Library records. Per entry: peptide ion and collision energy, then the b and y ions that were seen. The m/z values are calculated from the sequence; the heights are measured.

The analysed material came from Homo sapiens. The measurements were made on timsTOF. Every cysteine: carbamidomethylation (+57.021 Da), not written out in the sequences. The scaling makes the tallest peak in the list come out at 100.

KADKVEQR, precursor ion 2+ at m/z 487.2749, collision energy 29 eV
432.220 61 y3
531.289 93 y4
542.330 98 b5
659.383 100 y5
671.372 75 b6
774.410 57 y6
845.448 100 y7

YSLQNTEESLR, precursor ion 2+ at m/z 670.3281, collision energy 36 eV
251.103 55 b2
375.235 12 y3
492.245 84 b4
504.278 42 y4
606.288 65 b5
633.320 84 y5
734.368 70 y6
848.411 100 y7
976.469 80 y8
1089.553 51 y9

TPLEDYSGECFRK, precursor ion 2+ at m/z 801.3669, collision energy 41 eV
312.192 63 b3
556.261 65 b5
610.313 36 y4
739.356 75 y5
796.377 82 y6
883.409 100 y7
1046.472 34 y8
1152.451 42 b10
1161.499 61 y9

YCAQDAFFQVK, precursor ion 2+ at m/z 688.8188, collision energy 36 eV
246.181 7 y2
324.101 84 b2
374.240 25 y3
395.138 64 b3
521.308 79 y4
523.197 27 b4
638.224 9 b5
668.377 64 y5
709.261 24 b6
739.414 32 y6
854.441 51 y7
856.329 30 b7
982.499 27 y8
1003.398 13 b8
1053.536 100 y9
1131.456 9 b9
1213.567 12 y10
1230.525 5 b10

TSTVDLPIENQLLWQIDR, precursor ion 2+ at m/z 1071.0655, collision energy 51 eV
389.203 64 b4
403.230 58 y3
504.230 50 b5
531.289 44 y4
617.314 50 b6
714.367 32 b7
717.368 100 y5
827.451 14 b8
830.452 27 y6
943.536 33 y7
956.494 6 b9
1070.536 35 b10
1071.595 56 y8
1185.637 13 y9
1198.595 24 b11
1314.680 22 y10
1524.817 39 y12

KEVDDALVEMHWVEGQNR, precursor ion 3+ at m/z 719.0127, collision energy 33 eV
474.242 34 y4
603.284 32 y5
634.303 52 b11^2+
643.291 43 y10^2+
692.825 26 y11^2+
702.353 29 y6
727.343 100 b12^2+
888.432 47 y7
999.499 78 b9
1568.764 38 y13

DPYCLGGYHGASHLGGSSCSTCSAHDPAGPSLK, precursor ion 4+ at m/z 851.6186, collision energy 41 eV
376.150 51 b3
461.243 39 y9^2+
536.181 41 b4
620.293 74 y12^2+
649.265 52 b5
669.393 50 y7
706.286 23 b6
714.333 45 y14^2+
784.420 26 y8
865.373 100 b17^2+
881.380 91 y17^2+
909.891 94 y18^2+
921.479 37 y9
994.944 26 y20^2+

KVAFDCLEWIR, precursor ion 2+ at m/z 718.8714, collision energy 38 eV
299.208 94 b3
446.276 59 b4
474.282 12 y3
561.303 100 b5
721.334 40 b6
876.440 96 y6
963.460 86 b8
991.467 28 y7
1138.535 72 y8
1209.572 13 y9

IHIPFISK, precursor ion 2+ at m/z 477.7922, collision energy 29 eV
234.145 26 y2
251.150 29 b2
347.229 28 y3
364.234 21 b3
494.297 22 y4
591.350 100 y5
608.355 47 b5
704.434 34 y6
808.472 20 b7
841.493 19 y7

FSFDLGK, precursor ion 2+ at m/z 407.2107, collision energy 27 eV
204.134 68 y2
235.108 26 b2
317.218 36 y3
432.245 100 y4
497.203 41 b4
579.314 73 y5
610.287 21 b5
666.346 94 y6

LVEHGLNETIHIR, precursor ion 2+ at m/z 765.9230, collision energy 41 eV
288.203 100 y2
425.262 64 y3
479.261 74 b4
536.283 86 b5
538.346 85 y4
639.394 84 y5
763.410 26 b7
768.436 50 y6
882.479 34 y7
892.452 10 b8
1052.585 87 y9
1106.584 40 b10
1189.644 66 y10

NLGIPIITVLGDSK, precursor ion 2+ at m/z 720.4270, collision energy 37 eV
228.134 20 b2
234.145 8 y2
285.156 51 b3
349.172 10 y3
398.240 16 b4
406.193 14 y4
519.277 18 y5
618.346 18 y6
719.393 17 y7
721.461 8 b7
832.477 14 y8
921.577 5 b9
945.562 18 y9
1042.614 100 y10
1155.698 6 y11
1212.720 11 y12

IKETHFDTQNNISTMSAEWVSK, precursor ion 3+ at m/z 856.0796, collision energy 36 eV
333.213 29 y3
519.293 32 y4
550.772 63 b9^2+
607.794 44 b10^2+
609.336 34 b5
648.335 25 y5
664.815 85 b11^2+
719.372 49 y6
721.357 100 b12^2+
756.404 18 b6
764.873 28 b13^2+
797.880 15 y14^2+
806.404 39 y7
815.397 36 b14^2+
871.431 40 b7
880.917 29 b15^2+
937.445 19 y8
959.952 29 b17^2+
979.452 29 y17^2+
1024.473 88 b18^2+
1038.492 37 y9
1098.505 50 y19^2+
1100.537 14 b9
1125.525 32 y10
1210.563 22 b21^2+
1214.580 29 b10
1227.074 30 y21^2+
1238.609 24 y11
1328.623 24 b11